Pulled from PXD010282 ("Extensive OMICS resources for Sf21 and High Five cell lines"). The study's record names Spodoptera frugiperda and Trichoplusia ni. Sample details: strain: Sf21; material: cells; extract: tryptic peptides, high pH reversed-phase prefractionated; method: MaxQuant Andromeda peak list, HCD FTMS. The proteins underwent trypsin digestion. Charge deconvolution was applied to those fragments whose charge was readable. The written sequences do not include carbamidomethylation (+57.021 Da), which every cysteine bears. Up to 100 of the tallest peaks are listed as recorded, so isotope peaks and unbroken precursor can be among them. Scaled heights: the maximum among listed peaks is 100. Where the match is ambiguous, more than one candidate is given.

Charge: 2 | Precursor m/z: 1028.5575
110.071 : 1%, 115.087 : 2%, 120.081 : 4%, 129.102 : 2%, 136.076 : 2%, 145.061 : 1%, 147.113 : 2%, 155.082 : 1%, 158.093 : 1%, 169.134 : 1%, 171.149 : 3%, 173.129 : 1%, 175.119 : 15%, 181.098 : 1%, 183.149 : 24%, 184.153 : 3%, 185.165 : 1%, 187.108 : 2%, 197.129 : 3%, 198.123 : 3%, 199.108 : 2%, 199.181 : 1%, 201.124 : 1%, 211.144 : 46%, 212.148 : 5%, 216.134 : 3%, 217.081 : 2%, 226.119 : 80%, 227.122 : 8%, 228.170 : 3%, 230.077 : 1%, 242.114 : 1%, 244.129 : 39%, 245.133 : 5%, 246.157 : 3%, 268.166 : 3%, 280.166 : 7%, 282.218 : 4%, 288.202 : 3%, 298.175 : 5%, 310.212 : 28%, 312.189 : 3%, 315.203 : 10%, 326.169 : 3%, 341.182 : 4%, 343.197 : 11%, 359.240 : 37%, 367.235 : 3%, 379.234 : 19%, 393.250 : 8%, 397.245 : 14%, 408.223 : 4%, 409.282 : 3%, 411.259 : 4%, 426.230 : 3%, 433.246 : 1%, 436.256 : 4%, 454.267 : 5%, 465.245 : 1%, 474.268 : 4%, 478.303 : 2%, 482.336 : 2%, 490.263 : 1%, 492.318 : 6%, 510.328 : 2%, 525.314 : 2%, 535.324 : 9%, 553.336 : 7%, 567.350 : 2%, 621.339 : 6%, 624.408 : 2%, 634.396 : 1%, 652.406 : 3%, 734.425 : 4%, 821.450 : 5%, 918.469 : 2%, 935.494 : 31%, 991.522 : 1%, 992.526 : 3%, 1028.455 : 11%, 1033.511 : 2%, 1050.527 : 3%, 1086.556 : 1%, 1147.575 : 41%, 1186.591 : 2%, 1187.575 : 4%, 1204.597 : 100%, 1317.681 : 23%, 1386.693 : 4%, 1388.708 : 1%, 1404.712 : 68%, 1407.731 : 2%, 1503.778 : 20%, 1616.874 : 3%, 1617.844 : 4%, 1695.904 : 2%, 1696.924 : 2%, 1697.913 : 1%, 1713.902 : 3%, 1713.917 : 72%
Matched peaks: 175.119 = y1 +R, 288.202 = y2 +I, 359.240 = y3 +A, 474.268 = y4 +D, 621.339 = y5 +F, 734.425 = y6 +L, 821.450 = y7 +S, 935.494 = y8 +N, 1050.527 = y9 +D, 1147.575 = y10 +P, 1204.597 = y11 +G, 1317.681 = y12 +I, 1404.712 = y13 +S, 1503.778 = y14 +V, 1616.874 = y15 +L, 1713.917 = y16 +P, 145.061 = b2 +GS, 244.129 = b3 +V, 343.197 = b4 +V, 553.336 = b6 +PL, 652.406 = b7 +V, 158.093 = y1-17, 918.469 = y8-17, 1186.591 = y11-18, 1187.575 = y11-17, 1386.693 = y13-18, 1695.904 = y16-18, 226.119 = b3-18, 535.324 = b6-18, 634.396 = b7-18, 216.134 = a3, 315.203 = a4, 624.408 = a7, 155.082 = int. GP, 169.134 = int. VP-28, 173.129 = int. SI-28, 183.149 = int. PL-28, 187.108 = int. SV, 197.129 = int. VP, 201.124 = int. SI, 211.144 = int. PL, 230.077 = int. DN, 268.166 = int. IGP, 310.212 = int. VPL, 397.245 = int. PLVS, 409.282 = int. VVPL, 510.328 = int. PLVSI, 567.350 = int. PLVSIG, 120.081 = Imm-F, 184.153 = int. PL-28+i, 212.148 = int. PL+i, 227.122 = b3-18+i, 245.133 = b3+i
Likeliest peptide: GSVVPLVSIGPDNSLFDAIR, 0.99
Molecular formula: C92H150N24O29
Precursor mass error: +0.2 ppm
Matched intensity: 83%
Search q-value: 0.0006
Residues the ladder does not order: G1-S2